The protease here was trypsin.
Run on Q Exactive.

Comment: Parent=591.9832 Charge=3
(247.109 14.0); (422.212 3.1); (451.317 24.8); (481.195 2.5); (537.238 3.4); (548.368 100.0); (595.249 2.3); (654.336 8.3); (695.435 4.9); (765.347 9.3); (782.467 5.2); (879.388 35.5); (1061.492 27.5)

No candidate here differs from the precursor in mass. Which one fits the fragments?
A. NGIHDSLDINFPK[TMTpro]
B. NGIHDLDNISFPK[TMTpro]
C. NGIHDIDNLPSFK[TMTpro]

NGIHDLDNISFPK[TMTpro], option B. b and y ions matched: 5 for A, 8 for B and 6 for C.

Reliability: 99%
Annotation:
  451.317 y1
  548.368 y2
  695.435 y3
  782.467 y4
  422.212 b4
  537.238 b5
  765.347 b7
  879.388 b8
  1061.492 b10-H2O